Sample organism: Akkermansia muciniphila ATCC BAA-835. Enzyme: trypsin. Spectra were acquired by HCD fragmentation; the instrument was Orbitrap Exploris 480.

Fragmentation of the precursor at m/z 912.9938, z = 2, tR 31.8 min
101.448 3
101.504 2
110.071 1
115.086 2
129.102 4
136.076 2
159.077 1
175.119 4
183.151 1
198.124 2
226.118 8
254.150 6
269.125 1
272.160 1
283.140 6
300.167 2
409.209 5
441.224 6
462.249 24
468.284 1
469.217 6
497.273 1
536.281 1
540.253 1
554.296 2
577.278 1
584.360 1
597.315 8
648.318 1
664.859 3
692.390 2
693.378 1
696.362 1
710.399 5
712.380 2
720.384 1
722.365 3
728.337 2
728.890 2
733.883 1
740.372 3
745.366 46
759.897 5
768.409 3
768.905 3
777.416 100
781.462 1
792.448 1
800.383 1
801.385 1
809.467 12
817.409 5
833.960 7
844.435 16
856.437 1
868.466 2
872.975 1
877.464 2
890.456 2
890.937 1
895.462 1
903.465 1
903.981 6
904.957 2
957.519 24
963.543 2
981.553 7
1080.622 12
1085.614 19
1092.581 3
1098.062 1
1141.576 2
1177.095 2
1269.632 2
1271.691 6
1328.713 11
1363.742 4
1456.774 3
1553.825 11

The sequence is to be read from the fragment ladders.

Precursor neutral mass is 1823.973 Da (m/z 912.9938, charge state 2+).

From the C-terminus, the y series, with water plus one proton (19.018) as its origin:
y1 175.119: +156.101 = R
y? 462.249: +287.130 = a gap, perhaps M + R, or T + W
y? 577.278: +115.029 = D
y? 648.318: +71.040 = A
y? 745.366: +97.048 = P
y? 844.435: +99.069 = V
y? 957.519: +113.084 = L/I
y? 1085.614: +128.095 = K
y? 1271.691: +186.077 = W
y? 1328.713: +57.022 = G
y? 1456.774: +128.061 = Q
y? 1553.825: +97.051 = P
Difference between MH+ and the last y ion: 271.16 = a gap (residues unknown)

b ladder from the N-terminus, baseline proton = 1.007:
b2 159.077: +158.070 = a gap, perhaps A + S, or G + T
b3 272.160: +113.083 = L/I
b5 497.273: +225.113 = a gap, perhaps P + Q
b6 554.296: +57.023 = G
b7 740.372: +186.076 = W
b8 868.466: +128.094 = K
b9 981.553: +113.087 = L/I
b10 1080.622: +99.069 = V
b? 1363.742: +283.120 = a gap, perhaps P + W

Reading, N- to C-terminus: [gap 158.070]LPQGWKLVPAD[gap 287.130]R (unresolved stretches are given as masses). Read L as L or I.

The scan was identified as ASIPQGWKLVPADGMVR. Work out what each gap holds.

158.070 Da is AS, whose residues add up to 158.069.
287.130 Da is GMV, whose residues add up to 287.130.
Calculated mass 1823.972 Da; observed 1823.973 Da.

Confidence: 99%
Annotated peaks:
y1 175.119
y4 462.249
y5 577.278
y6 648.318
y7 745.366
y8 844.435
y9 957.519
y10 1085.614
y11 1271.691
y12 1328.713
y12++ 664.859
y13 1456.774
y13++ 728.890
y14 1553.825
y14++ 777.416
y15++ 833.960
b2 159.077
b3 272.160
b5 497.273
b6 554.296
b7 740.372
b8 868.466
b9 981.553
b10 1080.622
b13 1363.742
y7-NH3 728.337
y13-NH3++ 720.384
y14-H2O++ 768.409
y14-NH3++ 768.905
b3-H2O 254.150
b6-H2O 536.281
b7-H2O 722.365
b9-H2O 963.543
a7 712.380
precursor-H2O++ 903.981
internal PQ-CO 198.124
internal PQ 226.118
internal PQG 283.140
internal PQGW 469.217
internal PQGWK 597.315
internal PQGWKL 710.399